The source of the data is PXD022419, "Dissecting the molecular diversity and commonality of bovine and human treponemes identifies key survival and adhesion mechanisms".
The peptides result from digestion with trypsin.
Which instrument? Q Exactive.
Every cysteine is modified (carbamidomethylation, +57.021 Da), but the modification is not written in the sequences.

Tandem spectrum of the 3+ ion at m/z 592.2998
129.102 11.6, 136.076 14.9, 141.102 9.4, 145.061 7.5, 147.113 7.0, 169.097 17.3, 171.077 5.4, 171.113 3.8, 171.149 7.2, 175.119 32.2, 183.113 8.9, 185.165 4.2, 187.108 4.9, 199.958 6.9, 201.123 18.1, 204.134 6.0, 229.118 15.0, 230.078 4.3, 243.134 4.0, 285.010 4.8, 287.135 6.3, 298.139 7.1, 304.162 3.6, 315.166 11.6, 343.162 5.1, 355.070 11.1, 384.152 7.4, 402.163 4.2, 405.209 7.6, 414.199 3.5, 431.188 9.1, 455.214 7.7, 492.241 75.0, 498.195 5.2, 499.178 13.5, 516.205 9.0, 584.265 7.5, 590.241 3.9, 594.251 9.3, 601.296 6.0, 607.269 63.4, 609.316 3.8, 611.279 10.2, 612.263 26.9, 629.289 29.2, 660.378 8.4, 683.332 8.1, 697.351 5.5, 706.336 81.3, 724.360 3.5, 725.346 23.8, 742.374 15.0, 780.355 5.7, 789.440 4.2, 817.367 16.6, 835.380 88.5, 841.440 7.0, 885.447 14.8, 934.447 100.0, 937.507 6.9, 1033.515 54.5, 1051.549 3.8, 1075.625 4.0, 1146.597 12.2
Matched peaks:
- y1, 175.119
- y2, 304.162
- y3, 405.209
- y4, 492.241
- y5, 607.269
- y6, 706.336
- y7, 835.380
- y8, 934.447
- y9, 1033.515
- y10, 1146.597
- b2, 145.061
- b4, 287.135
- b5, 402.163
- b6, 516.205
- b7, 629.289
- b8, 742.374
- b9, 841.440
- y5-NH3, 590.241
- y7-H2O, 817.367
- b5-H2O, 384.152
- b6-H2O, 498.195
- b6-NH3, 499.178
- b7-H2O, 611.279
- b7-NH3, 612.263
- b8-H2O, 724.360
- b8-NH3, 725.346
- b11-H2O, 1051.549
- a7, 601.296
- internal VE-CO, 201.123
- internal VE, 229.118
- internal DN, 230.078
- internal DNL, 343.162
- internal ADNL, 414.199
First choice: SGAADNLLVVEVDSTER
Confidence in the match: secure, 99%
Precursor mass error: +1.7 ppm
Bonds covered: 14 of 16
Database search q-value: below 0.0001
Protein: Beta-galactosidase (lacZ, A0A0B7GXG2)
Order taken from the database: S1-G2